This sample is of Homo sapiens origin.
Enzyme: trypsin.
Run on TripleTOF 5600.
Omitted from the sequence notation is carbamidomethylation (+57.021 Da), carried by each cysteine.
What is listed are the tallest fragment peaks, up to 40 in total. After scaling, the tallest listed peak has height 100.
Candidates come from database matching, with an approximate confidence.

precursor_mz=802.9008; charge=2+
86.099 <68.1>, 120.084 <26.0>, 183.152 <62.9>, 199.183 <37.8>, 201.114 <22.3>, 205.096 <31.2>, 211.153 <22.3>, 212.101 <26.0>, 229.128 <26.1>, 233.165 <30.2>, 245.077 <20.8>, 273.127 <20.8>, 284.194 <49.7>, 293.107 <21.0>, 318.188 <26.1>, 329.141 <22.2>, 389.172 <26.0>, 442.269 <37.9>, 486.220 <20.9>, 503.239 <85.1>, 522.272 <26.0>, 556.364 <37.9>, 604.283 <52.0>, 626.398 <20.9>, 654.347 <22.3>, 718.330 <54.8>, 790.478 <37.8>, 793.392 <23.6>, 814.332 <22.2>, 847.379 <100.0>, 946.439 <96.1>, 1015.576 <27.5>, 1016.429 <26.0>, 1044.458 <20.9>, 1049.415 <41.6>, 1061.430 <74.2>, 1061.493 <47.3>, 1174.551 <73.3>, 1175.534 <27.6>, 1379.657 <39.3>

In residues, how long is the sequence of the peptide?
Residues: 14.

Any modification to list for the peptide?
Nope.

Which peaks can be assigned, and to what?
y4+ 503.239
y5+ +T 604.283
y6+ +N 718.330
y7+ +E 847.379
y8+ +V 946.439
y10+ +LD 1174.551
b3+ +LLG 284.194
y2-NH3+ 229.128
a2+ 199.183
internal-GF 205.096

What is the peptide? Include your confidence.
LLGFLDVENTPCAR, 99%

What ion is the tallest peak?
Peak at m/z 847.379, assigned y7+: the last 7 residues (ENTPCAR), charge 1+.

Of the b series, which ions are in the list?
b3.

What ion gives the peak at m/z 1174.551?
m/z 1174.551 is labelled y10+, which refers to the last 10 residues (LDVENTPCAR), charge 1+.